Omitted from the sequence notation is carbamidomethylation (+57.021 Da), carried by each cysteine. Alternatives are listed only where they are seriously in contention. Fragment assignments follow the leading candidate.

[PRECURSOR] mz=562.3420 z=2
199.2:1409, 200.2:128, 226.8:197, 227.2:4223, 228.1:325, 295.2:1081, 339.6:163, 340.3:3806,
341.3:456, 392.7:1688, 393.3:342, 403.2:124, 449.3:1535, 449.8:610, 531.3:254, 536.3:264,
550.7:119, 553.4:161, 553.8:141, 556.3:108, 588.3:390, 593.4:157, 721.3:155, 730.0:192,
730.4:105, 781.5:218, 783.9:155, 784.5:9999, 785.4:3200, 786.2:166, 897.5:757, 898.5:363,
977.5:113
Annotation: 784.5 y9; 227.2 b2; 340.3 b3; 785.4 y9+i; 392.7 y9(2+); 449.3 y10(2+); 199.2 a2; 897.5 y10; 588.3 y7; 898.5 y10+i; 536.3 b5; 531.3 y6; 593.4 b6; 403.2 y4
Proposed peptide: LLIPVGGAGAQK
Posterior probability: 99%
Modified residues: none | Chemical formula: C51H90N14O14 | Mass error: -5.9 ppm | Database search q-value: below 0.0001 | Source protein: Uncharacterized protein (AB1Y20_009044, A0AB34JZM0) | Protein positions: 350-361 | Taxon: Prymnesium parvum | Neutral mass: 1122.669 Da | Order not fixed by the main ion series: P4-V5, G7-A8, G9-K12

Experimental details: The biological source of the sample is Prymnesium parvum. Experimental condition: strain: 12B1; material: lyophilized cell pellet; extract: tryptic peptides (urea/SDS lysate). Digest: trypsin. Fragmentation by CID; spectra measured on Orbitrap Fusion. Low-resolution MS/MS; allow 0.5 m/z on fragment masses.